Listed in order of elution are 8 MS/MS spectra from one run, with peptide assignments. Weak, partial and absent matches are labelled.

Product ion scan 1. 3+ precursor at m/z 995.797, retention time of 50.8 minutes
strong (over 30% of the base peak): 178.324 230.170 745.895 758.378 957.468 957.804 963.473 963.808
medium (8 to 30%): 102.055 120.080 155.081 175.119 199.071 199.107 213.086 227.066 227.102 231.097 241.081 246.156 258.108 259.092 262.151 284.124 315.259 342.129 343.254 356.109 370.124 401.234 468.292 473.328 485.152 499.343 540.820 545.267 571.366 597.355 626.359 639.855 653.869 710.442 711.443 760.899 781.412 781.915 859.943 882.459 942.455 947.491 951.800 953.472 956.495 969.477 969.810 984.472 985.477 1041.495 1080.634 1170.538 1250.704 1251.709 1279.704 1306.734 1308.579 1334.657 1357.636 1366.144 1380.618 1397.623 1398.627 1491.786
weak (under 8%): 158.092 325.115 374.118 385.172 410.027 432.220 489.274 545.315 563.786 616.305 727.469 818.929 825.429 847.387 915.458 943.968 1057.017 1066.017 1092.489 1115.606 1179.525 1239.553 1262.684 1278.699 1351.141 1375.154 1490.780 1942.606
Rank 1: [+229.1629]-IVERPYSGFPDASS[+79.9663]EGPEPTQGEAR
Confidence in the match: 85%
Alternatives: [+229.1629]-IVERPYSGFPDAS[+79.9663]SEGPEPTQGEAR (10%)
Molecular formula: C123[13C]4H195N33[15N]O47P | Protein match: Caveolae-associated protein 1 (Cavin1, O54724)
Identified fragments (top candidate): E immonium = 102.055 | F immonium = 120.080 | y(1)-NH3 = 158.092 | y(1) = 175.119 | intact tag = 230.170 | y(2) = 246.156 | internal GEA = 258.108 | internal PDA = 284.124 | a(1) = 315.259 | b(1) = 343.254 | y(4) = 432.220 | b(3) = 571.366 | b(9)^2 = 639.855 | b(4)-NH3 = 710.442 | b(4) = 727.469 | b(11)^2 = 745.895 | y(7) = 758.378 | b(12)^2 = 781.412 | b(12)^2 isotope = 781.915 | y(9) = 984.472 | y(9) isotope = 985.477 | y(10) = 1041.495 | y(11) = 1170.538 | y(12)-H3PO4 = 1239.553 | a(9) = 1250.704 | a(9) isotope = 1251.709 | b(9) = 1278.699 | b(9) isotope = 1279.704 | y(14)-H3PO4 = 1397.623 | y(14)-H3PO4 isotope = 1398.627 | b(11) = 1490.780 | b(11) isotope = 1491.786

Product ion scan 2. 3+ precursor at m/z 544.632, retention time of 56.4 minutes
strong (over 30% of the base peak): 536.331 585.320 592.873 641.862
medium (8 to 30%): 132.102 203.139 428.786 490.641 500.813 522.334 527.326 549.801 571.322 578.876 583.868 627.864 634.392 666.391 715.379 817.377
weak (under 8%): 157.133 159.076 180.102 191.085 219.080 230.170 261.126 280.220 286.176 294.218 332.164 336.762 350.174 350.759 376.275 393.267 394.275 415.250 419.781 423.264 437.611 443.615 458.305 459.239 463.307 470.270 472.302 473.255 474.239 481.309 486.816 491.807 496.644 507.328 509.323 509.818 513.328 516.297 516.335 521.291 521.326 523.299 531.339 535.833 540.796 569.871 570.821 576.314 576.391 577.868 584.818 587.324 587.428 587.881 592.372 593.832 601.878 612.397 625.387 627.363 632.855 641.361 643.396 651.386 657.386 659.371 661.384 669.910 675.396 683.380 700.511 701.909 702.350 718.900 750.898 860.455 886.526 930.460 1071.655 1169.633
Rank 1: [+229.1629]-K[+229.1629]ISS[+79.9663]SGALM[+15.9949]AL
Confidence in the match: 80%
Alternatives: [+229.1629]-K[+229.1629]IS[+79.9663]SSGALM[+15.9949]AL (15%)
Protein match: Myosin light chain kinase 2, skeletal/cardiac muscle (Mylk2, Q8VCR8)
Identified fragments (top candidate): y(1) = 132.102 | internal M[+15.9949]A-CO = 191.085 | y(2) = 203.139 | internal M[+15.9949]A = 219.080 | intact tag = 230.170 | internal LM[+15.9949] = 261.126 | y(3)-CH4SO = 286.176 | b(1)^2 = 294.218 | y(3)-H2O = 332.164 | y(3) = 350.174 | b(2)^2 = 350.759 | b(3)^2 = 394.275 | b(4)-H3PO4^2 = 428.786 | b(5)-H3PO4^2 = 472.302 | b(6)-H3PO4^2 = 500.813 | b(5)^2 = 521.291 | prec-CH4SO^3 = 523.299 | b(7)-H3PO4^2 = 536.331 | b(6)-H2O^2 = 540.796 | b(6)^2 = 549.801 | b(7)-H2O^2 = 576.314 | b(7)^2 = 585.320 | b(1) = 587.428 | b(8)-H3PO4^2 = 592.873 | b(8)-H2O^2 = 632.855 | b(8)^2 = 641.862 | b(9)-H3PO4^2 = 666.391 | b(2) = 700.511 | b(10)-H3PO4^2 = 701.909 | b(9)^2 = 715.379 | b(10)^2 = 750.898 | b(7)-H3PO4 = 1071.655 | b(7) = 1169.633

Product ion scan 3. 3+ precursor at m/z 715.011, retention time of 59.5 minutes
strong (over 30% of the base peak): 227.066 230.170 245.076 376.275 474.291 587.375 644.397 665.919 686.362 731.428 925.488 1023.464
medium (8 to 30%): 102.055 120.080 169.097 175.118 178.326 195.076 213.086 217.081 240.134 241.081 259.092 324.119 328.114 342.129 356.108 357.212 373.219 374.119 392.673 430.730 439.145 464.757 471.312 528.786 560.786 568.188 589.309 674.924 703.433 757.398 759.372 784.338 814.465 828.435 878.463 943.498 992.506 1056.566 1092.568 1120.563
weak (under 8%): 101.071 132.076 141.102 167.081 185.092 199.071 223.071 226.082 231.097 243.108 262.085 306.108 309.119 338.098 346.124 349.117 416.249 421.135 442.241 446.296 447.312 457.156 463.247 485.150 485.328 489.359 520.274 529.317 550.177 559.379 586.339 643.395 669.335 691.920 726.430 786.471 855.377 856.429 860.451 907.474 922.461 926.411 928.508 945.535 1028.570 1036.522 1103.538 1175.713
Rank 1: [+229.1629]-PFLGSM[+15.9949]NQPAAPFS[+79.9663]PTR
Confidence in the match: 98%
Molecular formula: C90[13C]4H145N23[15N]O29PS | Protein match: Synaptopodin-2 (Synpo2, Q91YE8)
Identified fragments: Q immonium = 101.071 | F immonium = 120.080 | internal PA-CO = 141.102 | internal PA = 169.097 | y(1) = 175.118 | intact tag = 230.170 | internal PAA = 240.134 | internal NQ = 243.108 | internal M[+15.9949]N = 262.085 | internal SM[+15.9949]N = 349.117 | y(3) = 373.219 | y(6)^2 = 392.673 | y(4)-H3PO4 = 442.241 | a(2) = 446.296 | y(9)-H3PO4^2 = 463.247 | b(2) = 474.291 | a(3) = 559.379 | b(3) = 587.375 | y(5)-H3PO4 = 589.309 | b(4) = 644.397 | y(6)-H3PO4 = 686.362 | a(5) = 703.433 | b(5) = 731.428 | y(7)-H3PO4 = 757.398 | y(6) = 784.338 | b(6)-CH4SO = 814.465 | y(8)-H3PO4 = 828.435 | y(7) = 855.377 | b(6)-H2O = 860.451 | b(6) = 878.463 | y(9)-H3PO4 = 925.488 | y(8) = 926.411 | b(7)-CH4SO = 928.508 | b(7) = 992.506 | y(9) = 1023.464 | b(8)-CH4SO = 1056.566 | a(8) = 1092.568 | b(8)-NH3 = 1103.538 | b(8) = 1120.563

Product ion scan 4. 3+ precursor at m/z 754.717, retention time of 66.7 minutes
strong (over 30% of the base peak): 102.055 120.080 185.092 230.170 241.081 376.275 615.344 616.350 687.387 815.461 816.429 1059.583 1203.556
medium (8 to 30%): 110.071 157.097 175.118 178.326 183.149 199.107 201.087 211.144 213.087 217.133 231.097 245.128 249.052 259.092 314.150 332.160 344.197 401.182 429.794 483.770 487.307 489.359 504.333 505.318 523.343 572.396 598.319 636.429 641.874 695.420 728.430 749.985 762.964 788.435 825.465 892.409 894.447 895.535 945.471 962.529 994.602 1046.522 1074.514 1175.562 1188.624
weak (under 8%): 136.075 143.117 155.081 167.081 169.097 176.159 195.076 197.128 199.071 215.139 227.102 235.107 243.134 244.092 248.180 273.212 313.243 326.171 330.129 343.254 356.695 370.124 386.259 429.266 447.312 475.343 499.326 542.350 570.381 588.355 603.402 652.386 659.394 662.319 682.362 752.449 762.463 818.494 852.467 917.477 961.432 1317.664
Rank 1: [+229.1629]-K[+72.0211]GEAEEEEPFSLPLTER
Confidence in the match: 75%
Identified fragments: E immonium = 102.055 | F immonium = 120.080 | y(1) = 175.118 | intact tag = 230.170 | internal PFS-H2O = 314.150 | internal EAE = 330.129 | internal PFS = 332.160 | b(4)^2 = 344.197 | b(2) = 487.307 | a(3) = 588.355 | y(5)-NH3 = 598.319 | y(5) = 615.344 | b(3) = 616.350 | a(4) = 659.394 | b(4) = 687.387 | y(6) = 728.430 | a(5) = 788.435 | y(7) = 815.461 | b(5) = 816.429 | a(6) = 917.477 | b(6) = 945.471 | y(8) = 962.529 | a(7) = 1046.522 | y(9) = 1059.583 | b(7) = 1074.514 | a(8) = 1175.562 | y(10) = 1188.624 | b(8) = 1203.556 | y(11) = 1317.664

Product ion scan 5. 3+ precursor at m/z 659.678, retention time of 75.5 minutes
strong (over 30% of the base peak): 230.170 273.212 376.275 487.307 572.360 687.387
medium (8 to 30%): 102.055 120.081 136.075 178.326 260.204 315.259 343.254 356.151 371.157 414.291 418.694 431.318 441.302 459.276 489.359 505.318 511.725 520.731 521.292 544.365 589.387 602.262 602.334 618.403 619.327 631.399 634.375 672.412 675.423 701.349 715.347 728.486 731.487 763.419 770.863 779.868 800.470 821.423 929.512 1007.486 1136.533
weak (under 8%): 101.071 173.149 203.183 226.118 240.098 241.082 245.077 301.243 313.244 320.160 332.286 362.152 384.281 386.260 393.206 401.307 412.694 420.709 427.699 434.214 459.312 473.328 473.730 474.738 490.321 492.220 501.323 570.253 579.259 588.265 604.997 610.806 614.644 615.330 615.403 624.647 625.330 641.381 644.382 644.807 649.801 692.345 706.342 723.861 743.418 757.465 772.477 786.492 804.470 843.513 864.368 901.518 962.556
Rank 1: [+229.1629]-LASADIDS[+79.9663]YLLEK[+229.1629] isolated at M+1
Confidence in the match: 55%
Alternatives: [+229.1629]-LASADIDSY[+79.9663]LLEK[+229.1629] isolated at M+1 (35%)
Protein match: Myosin-7B (Myh7b, A2AQP0)
Identified fragments (top candidate): E immonium = 102.055 | Y immonium = 136.075 | intact tag = 230.170 | a(1) = 315.259 | b(1) = 343.254 | y(1) = 376.275 | b(2) = 414.291 | a(3) = 473.328 | y(2)-H2O = 487.307 | b(3) = 501.323 | y(2) = 505.318 | a(4) = 544.365 | b(4) = 572.360 | y(3) = 618.403 | b(5) = 687.387 | y(4) = 731.487 | a(6) = 772.477 | b(6) = 800.470

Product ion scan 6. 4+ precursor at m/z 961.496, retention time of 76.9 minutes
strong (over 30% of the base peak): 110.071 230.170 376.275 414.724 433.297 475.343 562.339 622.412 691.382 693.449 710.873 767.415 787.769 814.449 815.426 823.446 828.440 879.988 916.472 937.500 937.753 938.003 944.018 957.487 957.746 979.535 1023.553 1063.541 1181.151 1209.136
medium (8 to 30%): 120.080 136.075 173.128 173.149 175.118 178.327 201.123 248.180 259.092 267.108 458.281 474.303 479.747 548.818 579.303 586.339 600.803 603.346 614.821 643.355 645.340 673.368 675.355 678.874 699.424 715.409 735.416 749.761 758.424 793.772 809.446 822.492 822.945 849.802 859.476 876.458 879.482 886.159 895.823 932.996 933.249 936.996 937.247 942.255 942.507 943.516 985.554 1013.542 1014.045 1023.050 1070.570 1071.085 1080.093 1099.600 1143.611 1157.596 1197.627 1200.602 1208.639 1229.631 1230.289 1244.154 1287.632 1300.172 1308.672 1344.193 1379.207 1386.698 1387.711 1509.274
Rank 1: [+229.1629]-K[+100.0160]QIDQEK[+229.1629]SELQASLEEAEASLEHEEGK[+229.1629]
Confidence in the match: 90%
Molecular formula: C155[13C]12H271N38[15N]3O61 | Protein match: Myosin-4 (Myh4, Q5SX39)
Identified fragments: H immonium = 110.071 | intact tag = 230.170 | y(1) = 376.275 | y(5)^2 = 414.724 | y(2) = 433.297 | b(1) = 458.281 | y(3) = 562.339 | y(8)^2 = 579.303 | b(2) = 586.339 | y(9)^2 = 614.821 | y(4)-H2O = 673.368 | y(4) = 691.382 | b(3) = 699.424 | b(8)^2 = 758.424 | b(4) = 814.449 | b(9)^2 = 822.945 | b(9)^2 isotope = 823.446 | y(5) = 828.440 | b(10)^2 = 879.482 | b(5) = 942.507 | b(11)^2 = 943.516 | b(11)^2 isotope = 944.018 | y(6) = 957.487 | b(13)-H2O^2 = 1013.542 | b(13)-NH3^2 = 1014.045 | y(7) = 1070.570 | b(15)^2 = 1143.611 | y(8) = 1157.596

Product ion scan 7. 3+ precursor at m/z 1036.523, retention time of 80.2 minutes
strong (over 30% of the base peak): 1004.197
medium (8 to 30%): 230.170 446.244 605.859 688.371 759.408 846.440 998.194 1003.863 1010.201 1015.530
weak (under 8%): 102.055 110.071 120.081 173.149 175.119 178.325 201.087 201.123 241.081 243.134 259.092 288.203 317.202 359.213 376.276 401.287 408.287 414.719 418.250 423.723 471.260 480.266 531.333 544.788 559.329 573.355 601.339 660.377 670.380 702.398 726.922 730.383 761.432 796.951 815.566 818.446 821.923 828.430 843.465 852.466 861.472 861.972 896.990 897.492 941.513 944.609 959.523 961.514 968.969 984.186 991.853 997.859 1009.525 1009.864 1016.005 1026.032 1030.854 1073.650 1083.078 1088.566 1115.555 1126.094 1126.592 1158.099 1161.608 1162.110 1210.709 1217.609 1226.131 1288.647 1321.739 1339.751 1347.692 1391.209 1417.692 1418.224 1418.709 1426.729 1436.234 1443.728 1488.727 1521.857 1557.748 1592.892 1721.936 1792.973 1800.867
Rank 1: [+229.1629]-SELQ[+0.9840]AS[+79.9663]LEEAEASLEHEEGK[+229.1629]ILR
Confidence in the match: 80%
Alternatives: [+229.1629]-SELQASLEEAEAS[+79.9663]LEHEEGK[+229.1629]ILR isolated at M+1 (10%)
Protein match: Myosin-4 (Myh4, Q5SX39)
Identified fragments (top candidate): E immonium = 102.055 | H immonium = 110.071 | y(1) = 175.119 | intact tag = 230.170 | y(2) = 288.203 | b(1) = 317.202 | y(3) = 401.287 | y(5)^2 = 408.287 | a(2) = 418.250 | b(2) = 446.244 | a(3) = 531.333 | b(3) = 559.329 | y(8)^2 = 605.859 | a(4) = 660.377 | y(9)^2 = 670.380 | b(4) = 688.371 | y(10)^2 = 726.922 | b(5) = 759.408 | y(11)-H2O^2 = 761.432 | y(12)-H2O^2 = 796.951 | y(5) = 815.566 | b(6)-H3PO4 = 828.430 | y(13)-H2O^2 = 861.472 | y(13)-NH3^2 = 861.972 | y(14)-H2O^2 = 896.990 | y(14)-H2O^2 isotope = 897.492 | b(7)-H3PO4 = 941.513 | y(6) = 944.609 | y(15)-H2O^2 = 961.514 | b(16)-H3PO4^2 = 968.969 | prec-H3PO4^3 = 1003.863 | y(16)-H2O^2 = 1026.032 | prec-NH3^3 = 1030.854 | y(7) = 1073.650 | y(18)-H3PO4^2 = 1126.094 | y(18)-H3PO4^2 isotope = 1126.592 | y(19)-H3PO4^2 = 1161.608 | y(19)-H3PO4^2 isotope = 1162.110 | y(8) = 1210.709 | y(20)-H3PO4^2 = 1226.131 | y(9)-H2O = 1321.739 | y(9) = 1339.751 | b(22)-H3PO4^2 = 1418.224 | y(11)-H2O = 1521.857 | b(13)-H3PO4 = 1557.748 | y(12)-H2O = 1592.892 | y(13)-H2O = 1721.936 | y(14)-H2O = 1792.973

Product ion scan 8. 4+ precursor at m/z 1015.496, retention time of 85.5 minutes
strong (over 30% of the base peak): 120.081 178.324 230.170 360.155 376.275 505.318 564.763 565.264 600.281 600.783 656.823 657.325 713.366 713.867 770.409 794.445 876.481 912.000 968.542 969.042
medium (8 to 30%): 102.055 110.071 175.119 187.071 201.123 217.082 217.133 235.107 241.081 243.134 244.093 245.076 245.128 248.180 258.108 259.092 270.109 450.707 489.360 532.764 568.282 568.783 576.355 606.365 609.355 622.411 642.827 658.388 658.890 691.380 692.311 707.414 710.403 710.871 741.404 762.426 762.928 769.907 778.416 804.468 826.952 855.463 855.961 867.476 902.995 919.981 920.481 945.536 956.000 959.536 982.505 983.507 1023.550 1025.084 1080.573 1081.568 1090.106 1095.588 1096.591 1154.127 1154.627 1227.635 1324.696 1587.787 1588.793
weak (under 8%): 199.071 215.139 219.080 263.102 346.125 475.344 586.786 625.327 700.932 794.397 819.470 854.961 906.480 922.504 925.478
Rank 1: [+229.1629]-AM[+15.9949]EDAHLDAILILGEAFASEEPFDFGTQSTTEK[+229.1629] isolated at M+1
Confidence in the match: 70%
Identified fragments: E immonium = 102.055 | H immonium = 110.071 | F immonium = 120.081 | intact tag = 230.170 | internal GEA = 258.108 | internal SEE = 346.125 | internal PFD = 360.155 | y(1) = 376.275 | b(6)^2 = 450.707 | y(2) = 505.318 | b(8)^2 = 564.763 | b(8)^2 isotope = 565.264 | b(9)^2 = 600.281 | b(9)^2 isotope = 600.783 | y(3) = 606.365 | b(10)^2 = 656.823 | b(10)^2 isotope = 657.325 | b(4) = 692.311 | y(4) = 707.414 | b(11)^2 = 713.366 | b(11)^2 isotope = 713.867 | b(12)^2 = 769.907 | b(12)^2 isotope = 770.409 | y(5) = 794.445 | b(14)^2 = 854.961 | b(14)^2 isotope = 855.463 | b(14)^2 2nd isotope = 855.961 | y(6) = 922.504 | y(7) = 1023.550 | y(8) = 1080.573 | y(8) isotope = 1081.568 | y(9) = 1227.635

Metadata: The sample was sourced from Mus musculus. Sample conditions: strain: C57BL/6J; material: quadriceps muscle; extract: TiO2 phosphopeptide enrichment (acetyl-lysine flow-through); sex: female; mixed groups: young, aged, aged + Corylin, pooled reference. Protease used: trypsin. The peptides were measured on Orbitrap Fusion Lumos.